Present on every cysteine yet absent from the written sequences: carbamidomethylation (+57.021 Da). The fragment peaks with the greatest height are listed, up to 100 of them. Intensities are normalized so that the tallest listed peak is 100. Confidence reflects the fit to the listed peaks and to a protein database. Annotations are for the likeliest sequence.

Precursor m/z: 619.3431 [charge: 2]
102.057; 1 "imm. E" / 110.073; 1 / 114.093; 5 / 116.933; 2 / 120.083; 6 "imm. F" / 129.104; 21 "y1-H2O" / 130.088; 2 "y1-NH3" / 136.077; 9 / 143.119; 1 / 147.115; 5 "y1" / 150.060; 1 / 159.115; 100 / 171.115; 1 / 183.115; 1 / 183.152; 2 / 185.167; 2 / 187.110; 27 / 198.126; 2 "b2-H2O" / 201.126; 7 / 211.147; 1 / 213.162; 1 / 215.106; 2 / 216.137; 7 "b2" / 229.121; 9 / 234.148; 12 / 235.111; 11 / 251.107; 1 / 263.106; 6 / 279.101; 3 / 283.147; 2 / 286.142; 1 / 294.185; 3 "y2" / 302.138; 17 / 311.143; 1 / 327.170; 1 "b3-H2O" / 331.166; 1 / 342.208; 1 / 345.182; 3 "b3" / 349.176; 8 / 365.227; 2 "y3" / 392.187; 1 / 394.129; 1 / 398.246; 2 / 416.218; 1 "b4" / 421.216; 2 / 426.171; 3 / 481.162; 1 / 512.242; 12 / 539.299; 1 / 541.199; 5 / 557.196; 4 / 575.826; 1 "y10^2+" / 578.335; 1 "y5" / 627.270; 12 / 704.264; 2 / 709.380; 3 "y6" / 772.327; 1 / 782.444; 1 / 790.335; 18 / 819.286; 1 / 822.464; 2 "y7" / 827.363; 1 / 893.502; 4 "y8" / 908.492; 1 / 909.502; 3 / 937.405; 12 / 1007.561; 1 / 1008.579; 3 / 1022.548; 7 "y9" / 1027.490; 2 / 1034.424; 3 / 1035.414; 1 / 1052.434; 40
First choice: SKEALMNVAFK (90%)
Elemental formula: C55H92N14O16S
Precursor mass error: +14.5 ppm
Share of listed intensity explained: 16%
Cleavages seen: 9 of 10
Probable second peptide in the scan: SVDFYDYDSK, charge 2, m/z 619.77; its peaks: b2 187.110, y2 234.148, b3 302.138, y3 349.176, y4 512.242, y5 627.270, y6 790.335, y7 937.405, y8 1052.434

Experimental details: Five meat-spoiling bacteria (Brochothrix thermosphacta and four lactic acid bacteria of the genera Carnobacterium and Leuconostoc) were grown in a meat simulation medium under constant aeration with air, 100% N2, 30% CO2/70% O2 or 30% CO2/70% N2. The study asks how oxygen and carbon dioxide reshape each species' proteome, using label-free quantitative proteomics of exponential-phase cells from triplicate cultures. Sample details: material: bacterial cells; medium: meat simulation medium; time: exponential growth phase. The digestion used trypsin. MS instrument: Q Exactive HF-X | fragmentation: HCD.